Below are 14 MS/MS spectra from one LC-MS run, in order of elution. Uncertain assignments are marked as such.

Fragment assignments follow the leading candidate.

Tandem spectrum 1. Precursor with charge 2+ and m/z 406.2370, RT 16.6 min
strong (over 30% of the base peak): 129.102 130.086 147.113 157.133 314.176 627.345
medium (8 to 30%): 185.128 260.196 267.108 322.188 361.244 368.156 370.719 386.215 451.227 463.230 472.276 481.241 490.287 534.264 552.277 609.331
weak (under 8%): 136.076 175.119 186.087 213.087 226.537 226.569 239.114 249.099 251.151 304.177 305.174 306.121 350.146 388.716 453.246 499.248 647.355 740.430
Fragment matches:
147.113  y1
260.196  y2
361.244  y3
490.287  y4
627.345  y5
314.176  y5^2+
740.430  y6
370.719  y6^2+
185.128  b2
322.188  b3
451.227  b4
552.277  b5
129.102  y1-H2O
130.086  y1-NH3
472.276  y4-H2O
609.331  y5-H2O
305.174  y5-H2O^2+
304.177  b3-H2O
534.264  b5-H2O
647.355  b6-H2O
157.133  a2
239.114  internal HE-CO
249.099  internal HE-H2O
251.151  internal LH
267.108  internal HE
350.146  internal HET-H2O
368.156  internal HET
481.241  internal LHET
Rank 1: ALHETLK (99%)
Modified residues: none | Mass error: -0.6 ppm | Species: Fervidobacterium pennivorans

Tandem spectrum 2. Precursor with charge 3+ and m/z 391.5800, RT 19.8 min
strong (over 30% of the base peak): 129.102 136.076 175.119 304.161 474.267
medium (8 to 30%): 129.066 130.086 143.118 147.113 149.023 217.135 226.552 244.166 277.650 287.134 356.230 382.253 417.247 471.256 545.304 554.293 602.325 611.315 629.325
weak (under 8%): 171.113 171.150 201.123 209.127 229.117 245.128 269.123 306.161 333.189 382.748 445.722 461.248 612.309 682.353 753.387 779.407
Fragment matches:
147.113  y1
129.102  y1-H2O
130.086  y1-NH3
171.150  a2
Rank 1: VVEEIKKISK (60%)

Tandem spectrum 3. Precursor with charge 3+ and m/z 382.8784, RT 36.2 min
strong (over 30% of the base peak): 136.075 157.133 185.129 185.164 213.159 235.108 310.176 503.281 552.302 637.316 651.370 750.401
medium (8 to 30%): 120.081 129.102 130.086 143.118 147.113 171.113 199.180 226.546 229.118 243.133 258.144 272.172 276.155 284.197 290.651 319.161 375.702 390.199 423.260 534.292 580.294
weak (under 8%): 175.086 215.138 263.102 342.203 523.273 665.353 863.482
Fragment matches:
147.113  y1
276.155  y2
213.159  b2
129.102  y1-H2O
130.086  y1-NH3
258.144  y2-H2O
185.164  a2
120.081  immonium F
136.075  immonium Y
Rank 1: IVYFGKYEK (90%)
Modified residues: none | Mass error: +1.1 ppm | Species: Fervidobacterium pennivorans
Probable co-eluting peptide: LAVLLGGGGHPR [z=3] - b2 185.129, y2 272.172, b3 284.197, y5 523.273, y6 580.294, y7 637.316, y8 750.401, y9 863.482

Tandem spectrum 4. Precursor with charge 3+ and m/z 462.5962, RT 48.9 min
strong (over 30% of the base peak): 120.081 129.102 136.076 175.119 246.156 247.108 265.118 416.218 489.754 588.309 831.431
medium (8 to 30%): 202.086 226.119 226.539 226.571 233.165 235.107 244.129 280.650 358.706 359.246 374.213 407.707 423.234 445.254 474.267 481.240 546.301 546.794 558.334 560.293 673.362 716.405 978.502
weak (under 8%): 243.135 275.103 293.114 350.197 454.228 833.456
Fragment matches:
175.119  y1
246.156  y2
374.213  y3
445.254  y4
558.334  y5
673.362  y6
454.228  b4-H2O
Rank 1: QTLELKDLAQAR (90%)
Modified residues: none | Mass error: -0.5 ppm | Species: Fervidobacterium pennivorans
Probable co-eluting peptide: EYLFDKNDIAR [z=3] - b2 293.114, y4 474.267, y5 588.309, y6 716.405, y7 831.431, y8 978.502

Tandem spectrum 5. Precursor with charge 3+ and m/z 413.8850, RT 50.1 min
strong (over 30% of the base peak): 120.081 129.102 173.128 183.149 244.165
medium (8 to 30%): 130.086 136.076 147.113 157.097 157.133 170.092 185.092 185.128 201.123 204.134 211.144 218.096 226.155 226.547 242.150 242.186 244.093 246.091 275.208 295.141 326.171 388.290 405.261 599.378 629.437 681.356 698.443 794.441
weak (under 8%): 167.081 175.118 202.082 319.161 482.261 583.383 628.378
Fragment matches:
147.113  y1
204.134  y2
319.161  y3
681.356  y6
794.441  y7
201.123  b2
129.102  y1-H2O
130.086  y1-NH3
173.128  a2
120.081  immonium F
Rank 1: SLNMLSFKDGK (99%)
Modified residues: none | Mass error: +0.2 ppm | Species: Fervidobacterium pennivorans

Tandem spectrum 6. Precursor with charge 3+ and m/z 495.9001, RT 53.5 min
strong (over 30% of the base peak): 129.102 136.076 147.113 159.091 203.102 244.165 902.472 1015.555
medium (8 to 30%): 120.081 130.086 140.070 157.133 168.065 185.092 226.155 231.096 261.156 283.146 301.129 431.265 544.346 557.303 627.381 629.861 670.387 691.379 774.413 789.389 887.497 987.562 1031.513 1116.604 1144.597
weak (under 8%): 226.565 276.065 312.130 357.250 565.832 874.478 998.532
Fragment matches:
147.113  y1
557.303  y5
670.387  y6
129.102  y1-H2O
130.086  y1-NH3
283.146  a2
120.081  immonium F
136.076  immonium Y
Rank 1: YFDC[Carbamidomethyl]MVISSHVK (90%)
Modified residues: carbamidomethylation on C4 | Mass error: -0.5 ppm | Species: Fervidobacterium pennivorans

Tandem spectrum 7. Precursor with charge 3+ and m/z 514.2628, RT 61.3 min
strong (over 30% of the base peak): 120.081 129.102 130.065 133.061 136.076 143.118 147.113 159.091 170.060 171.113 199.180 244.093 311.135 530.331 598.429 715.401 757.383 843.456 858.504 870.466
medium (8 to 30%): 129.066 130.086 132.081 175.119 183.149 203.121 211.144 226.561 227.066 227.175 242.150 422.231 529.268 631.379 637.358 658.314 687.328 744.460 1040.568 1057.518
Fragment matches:
147.113  y1
529.268  y5
658.314  y6
757.383  y7
870.466  y8
1040.568  y10
244.093  b2
129.102  y1-H2O
130.086  y1-NH3
227.066  b2-NH3
242.150  internal AGL
159.091  immonium W
Rank 1: DQWAGLIVEHSTGK (99%)
Modified residues: none | Mass error: -1.0 ppm | Species: Fervidobacterium pennivorans

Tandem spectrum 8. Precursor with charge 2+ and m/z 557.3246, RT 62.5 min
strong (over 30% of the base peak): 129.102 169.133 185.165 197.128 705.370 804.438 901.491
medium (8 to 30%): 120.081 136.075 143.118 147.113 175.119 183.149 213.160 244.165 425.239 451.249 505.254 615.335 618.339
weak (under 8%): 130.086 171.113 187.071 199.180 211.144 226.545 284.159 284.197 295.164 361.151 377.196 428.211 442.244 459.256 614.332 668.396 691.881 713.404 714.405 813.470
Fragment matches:
175.119  y1
377.196  y3
505.254  y4
618.339  y5
705.370  y6
804.438  y7
901.491  y8
451.249  y8^2+
213.160  b2
442.244  y8-H2O^2+
185.165  a2
169.133  internal PV-CO
183.149  internal LP-CO
197.128  internal PV
211.144  internal LP
284.159  internal PVS
Rank 1: VLPVSLQMAR (99%)
Modified residues: none | Mass error: -2.6 ppm | Species: Fervidobacterium pennivorans

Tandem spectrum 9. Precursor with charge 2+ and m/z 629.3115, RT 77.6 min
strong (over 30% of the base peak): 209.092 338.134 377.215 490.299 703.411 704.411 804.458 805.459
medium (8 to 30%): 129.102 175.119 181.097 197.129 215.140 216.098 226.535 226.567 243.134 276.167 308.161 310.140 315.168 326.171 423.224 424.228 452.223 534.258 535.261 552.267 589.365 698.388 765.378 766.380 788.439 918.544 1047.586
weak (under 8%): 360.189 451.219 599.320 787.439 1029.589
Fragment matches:
599.320  y5
698.388  y6
423.224  y7^2+
129.102  y1-H2O
Rank 1: EDAPFVAYAFK (90%)
Modified residues: none | Mass error: +0.6 ppm | Species: Fervidobacterium pennivorans

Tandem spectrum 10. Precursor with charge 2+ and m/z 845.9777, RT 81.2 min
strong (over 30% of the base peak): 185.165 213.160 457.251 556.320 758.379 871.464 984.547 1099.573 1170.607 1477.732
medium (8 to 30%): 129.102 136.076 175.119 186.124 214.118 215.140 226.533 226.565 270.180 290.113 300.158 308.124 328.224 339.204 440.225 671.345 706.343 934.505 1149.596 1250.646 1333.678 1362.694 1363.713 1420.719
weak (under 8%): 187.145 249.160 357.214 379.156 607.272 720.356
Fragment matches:
175.119  y1
934.505  y9
1149.596  y12
1250.646  y13
1363.713  y14
215.140  b2
328.224  b3
187.145  a2
Rank 1: TLLITGGTGTFGNAVLR (90%)
Modified residues: none | Mass error: -0.3 ppm | Species: Fervidobacterium pennivorans

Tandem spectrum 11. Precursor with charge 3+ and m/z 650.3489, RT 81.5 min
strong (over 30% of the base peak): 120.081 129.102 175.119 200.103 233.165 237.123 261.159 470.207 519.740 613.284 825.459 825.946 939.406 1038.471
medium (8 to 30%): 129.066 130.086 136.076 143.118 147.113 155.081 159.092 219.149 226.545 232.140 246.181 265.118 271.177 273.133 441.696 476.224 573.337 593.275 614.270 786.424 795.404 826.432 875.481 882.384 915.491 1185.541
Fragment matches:
175.119  y1
786.424  y14^2+
265.118  b2
915.491  y16-H2O^2+
237.123  a2
136.076  immonium Y
Rank 1: TYITQDGGIDLNKLLER (60%)

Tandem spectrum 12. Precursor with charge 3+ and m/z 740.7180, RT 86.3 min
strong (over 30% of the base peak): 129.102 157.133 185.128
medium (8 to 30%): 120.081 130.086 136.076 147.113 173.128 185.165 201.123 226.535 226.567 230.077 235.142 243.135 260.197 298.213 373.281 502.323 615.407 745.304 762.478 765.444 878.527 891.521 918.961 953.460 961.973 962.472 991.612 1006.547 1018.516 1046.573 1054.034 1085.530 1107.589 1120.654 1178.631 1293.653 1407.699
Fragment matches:
147.113  y1
260.197  y2
373.281  y3
502.323  y4
615.407  y5
762.478  y6
891.521  y7
1006.547  y8
1107.589  y9
1178.631  y10
1293.653  y11
1407.699  y12
961.973  y17^2+
1018.516  y18^2+
1054.034  y19^2+
185.128  b2
298.213  b3
129.102  y1-H2O
130.086  y1-NH3
953.460  y17-NH3^2+
157.133  a2
173.128  internal LS-CO
201.123  internal LS
230.077  internal ND
243.135  internal IE
120.081  immonium F
962.472  y17^2+ M+1
Rank 1: LALSGENKNDATDEFIELLK (99%)
Modified residues: none | Mass error: +0.0 ppm | Species: Fervidobacterium pennivorans

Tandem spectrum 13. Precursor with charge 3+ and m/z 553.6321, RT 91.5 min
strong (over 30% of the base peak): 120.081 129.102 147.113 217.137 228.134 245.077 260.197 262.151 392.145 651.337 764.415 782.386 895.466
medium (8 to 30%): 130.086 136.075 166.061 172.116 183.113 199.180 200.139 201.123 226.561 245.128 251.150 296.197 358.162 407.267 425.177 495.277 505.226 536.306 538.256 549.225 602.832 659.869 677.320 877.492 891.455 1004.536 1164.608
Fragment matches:
147.113  y1
260.197  y2
407.267  y3
536.306  y4
651.337  y5
764.415  y6
877.492  y7
1164.608  y10
245.128  b2
495.277  b4
782.386  b7
895.466  b8
129.102  y1-H2O
130.086  y1-NH3
217.137  a2
245.077  internal DE
251.150  internal IH
358.162  internal LDE
392.145  internal DEF
425.177  internal HGTE
505.226  internal LDEF
120.081  immonium F
Rank 1: MIIHGTELLDEFLK (99%)
Modified residues: none | Mass error: -0.3 ppm | Species: Fervidobacterium pennivorans
Probable co-eluting peptide: INILSILTIKDGDSR [z=3] - b2 228.134, y2 262.151, y5 549.225, y6 677.320, y8 891.455, y9 1004.536

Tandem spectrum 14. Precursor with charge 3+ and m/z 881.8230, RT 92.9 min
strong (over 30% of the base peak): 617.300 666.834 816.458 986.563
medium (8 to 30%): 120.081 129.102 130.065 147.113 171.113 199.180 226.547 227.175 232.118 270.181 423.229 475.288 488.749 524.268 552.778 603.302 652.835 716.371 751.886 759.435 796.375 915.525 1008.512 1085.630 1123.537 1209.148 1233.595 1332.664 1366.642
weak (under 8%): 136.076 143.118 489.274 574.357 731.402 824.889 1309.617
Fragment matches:
147.113  y1
475.288  y4
574.357  y5
759.435  y7
816.458  y8
915.525  y9
986.563  y10
1085.630  y11
1209.148  y24^2+
227.175  b2
129.102  y1-H2O
199.180  a2
270.181  internal VVA
Rank 1: IIPPLITGHEMAGEVVAVGNAVTQVK (90%)
Modified residues: none | Mass error: +0.2 ppm | Species: Fervidobacterium pennivorans

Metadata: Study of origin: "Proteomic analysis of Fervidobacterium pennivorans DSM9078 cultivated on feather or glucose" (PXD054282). The biological source of the sample is Fervidobacterium pennivorans DSM 9078. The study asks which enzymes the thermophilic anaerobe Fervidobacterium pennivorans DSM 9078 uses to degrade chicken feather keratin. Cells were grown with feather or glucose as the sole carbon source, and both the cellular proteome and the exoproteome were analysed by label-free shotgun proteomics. Conditions of this sample: strain: DSM 9078; genome: CP003260. For digestion, trypsin was used. The measurements were made on Orbitrap Exploris 480.